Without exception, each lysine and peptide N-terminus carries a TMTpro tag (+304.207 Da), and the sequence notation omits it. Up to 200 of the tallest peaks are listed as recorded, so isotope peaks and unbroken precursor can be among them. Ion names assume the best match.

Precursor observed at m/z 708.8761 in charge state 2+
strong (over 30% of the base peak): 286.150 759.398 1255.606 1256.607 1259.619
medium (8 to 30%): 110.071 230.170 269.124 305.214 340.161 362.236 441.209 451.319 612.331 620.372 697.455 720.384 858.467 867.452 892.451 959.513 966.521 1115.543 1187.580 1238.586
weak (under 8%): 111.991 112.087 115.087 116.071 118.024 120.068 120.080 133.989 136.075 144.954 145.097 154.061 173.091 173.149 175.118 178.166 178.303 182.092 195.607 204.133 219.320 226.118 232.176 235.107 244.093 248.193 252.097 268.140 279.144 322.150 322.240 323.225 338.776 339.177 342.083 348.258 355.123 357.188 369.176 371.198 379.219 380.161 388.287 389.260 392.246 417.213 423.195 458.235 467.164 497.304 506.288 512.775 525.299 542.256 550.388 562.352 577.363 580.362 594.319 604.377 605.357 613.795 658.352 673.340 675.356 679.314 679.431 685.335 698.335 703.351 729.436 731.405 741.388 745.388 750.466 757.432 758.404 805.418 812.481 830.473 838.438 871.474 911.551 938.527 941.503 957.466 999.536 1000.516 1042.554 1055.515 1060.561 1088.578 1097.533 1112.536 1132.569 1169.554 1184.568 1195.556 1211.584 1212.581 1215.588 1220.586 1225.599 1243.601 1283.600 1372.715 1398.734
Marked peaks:
286.15: y2
759.40: b4
340.16: y3-NH3
858.47: b5
305.21: intact tag
612.33: b3
959.51: b6
441.21: y4-NH3
362.24: b1
269.12: y2-NH3
892.45: y8
120.08: Imm-F
525.30: b2
357.19: y3
941.50: b6-H2O
805.42: y7
458.24: y4
1055.52: y9
731.41: a4
497.30: a2
175.12: y1
830.47: a5
594.32: b3-H2O
1042.55: b7-H2O
658.35: y6
112.09: Imm-R-NH3
741.39: b4-H2O
1060.56: b7
542.26: y5-NH3
339.18: y3-H2O
268.14: y2-H2O
136.08: Imm-Y
Shortlist: {"GYSFVTTAE(-h2o)R": "90%"}
Modifications: dehydration on E9
Monoisotopic mass: 1415.7370 Da
Intensity explained: 34%
Order not fixed by the main ion series: none

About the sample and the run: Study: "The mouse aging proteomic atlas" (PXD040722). The specimen is from Mus musculus. The proteins underwent trypsin digestion. Data acquired on Orbitrap Fusion Lumos.